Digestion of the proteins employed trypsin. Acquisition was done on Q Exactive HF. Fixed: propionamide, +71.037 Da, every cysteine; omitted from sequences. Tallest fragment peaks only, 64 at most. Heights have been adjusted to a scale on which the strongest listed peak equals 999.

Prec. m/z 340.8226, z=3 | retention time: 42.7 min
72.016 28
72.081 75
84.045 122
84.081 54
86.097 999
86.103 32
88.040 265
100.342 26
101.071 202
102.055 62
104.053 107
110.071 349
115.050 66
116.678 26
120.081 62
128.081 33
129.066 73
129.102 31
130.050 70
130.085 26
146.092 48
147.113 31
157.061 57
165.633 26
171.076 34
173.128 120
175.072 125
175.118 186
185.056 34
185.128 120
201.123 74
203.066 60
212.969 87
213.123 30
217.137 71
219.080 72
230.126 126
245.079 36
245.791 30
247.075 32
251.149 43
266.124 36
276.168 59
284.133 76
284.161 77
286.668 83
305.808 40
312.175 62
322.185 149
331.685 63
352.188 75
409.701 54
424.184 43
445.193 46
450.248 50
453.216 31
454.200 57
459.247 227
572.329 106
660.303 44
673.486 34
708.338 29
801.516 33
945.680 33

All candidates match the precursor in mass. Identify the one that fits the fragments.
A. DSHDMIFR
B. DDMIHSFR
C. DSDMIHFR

DSDMIHFR, listed as C. Compare the matched b and y ions: 5 for A, 3 for B and 10 for C.

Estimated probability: 0.99
Ions assigned: 86.097 (Imm-L/I) | 88.040 (a1+) | 104.053 (Imm-M) | 110.071 (Imm-H) | 120.081 (Imm-F) | 175.072 (a2+) | 175.118 (y1+) | 185.056 (b2-H2O+) | 203.066 (b2+) | 219.080 (internal-DM-CO) | 230.126 (y3++) | 247.075 (internal-DM) | 251.149 (internal-IH) | 286.668 (y4++) | 322.185 (y2+) | 352.188 (y5++) | 409.701 (y6++) | 453.216 (y7++) | 459.247 (y3+) | 572.329 (y4+)